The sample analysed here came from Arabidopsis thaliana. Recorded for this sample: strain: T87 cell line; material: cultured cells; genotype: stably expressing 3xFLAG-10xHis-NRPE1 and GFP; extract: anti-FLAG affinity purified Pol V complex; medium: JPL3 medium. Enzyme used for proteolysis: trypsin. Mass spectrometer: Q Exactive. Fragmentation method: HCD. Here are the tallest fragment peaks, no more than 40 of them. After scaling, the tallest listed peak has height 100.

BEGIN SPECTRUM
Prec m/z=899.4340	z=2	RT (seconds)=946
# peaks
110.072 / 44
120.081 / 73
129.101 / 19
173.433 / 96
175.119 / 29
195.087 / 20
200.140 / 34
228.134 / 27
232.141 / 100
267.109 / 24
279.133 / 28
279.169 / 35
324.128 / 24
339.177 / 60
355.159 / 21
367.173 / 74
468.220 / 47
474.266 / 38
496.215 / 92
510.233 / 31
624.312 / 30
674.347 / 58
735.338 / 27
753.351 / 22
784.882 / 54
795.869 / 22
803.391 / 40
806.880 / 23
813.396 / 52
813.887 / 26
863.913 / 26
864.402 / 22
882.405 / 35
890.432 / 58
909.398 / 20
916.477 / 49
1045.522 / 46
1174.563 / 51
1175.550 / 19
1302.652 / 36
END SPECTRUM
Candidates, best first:
1) ATGHEKEELEAELEGR (prob. 0.99)
PTMs: none
Formula: C74H120N22O30
Theoretical neutral mass: 1796.8541 Da
Mass error: -0.3 ppm
Backbone bonds with an ion: 13 of 15
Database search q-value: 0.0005
Precursor neutral mass: 1796.853 Da
Cleavage: one end was not made by the enzyme
Ion assignments:
* 110.072 = imm. H
* 175.119 = y_1
* 195.087 = GH internal
* 232.141 = y_2
* 267.109 = HE internal
* 324.128 = GHE internal
* 339.177 = a_4
* 367.173 = b_4
* 468.220 = a_5
* 474.266 = y_4
* 496.215 = b_5
* 624.312 = b_6
* 674.347 = y_6
* 735.338 = b_7-H2O
* 753.351 = b_7
* 784.882 = y_13(2+)
* 803.391 = y_7
* 813.396 = y_14(2+)
* 863.913 = y_15(2+)
* 882.405 = b_8
* 890.432 = parent-H2O(2+)
* 916.477 = y_8
* 1045.522 = y_9
* 1174.563 = y_10
* 1302.652 = y_11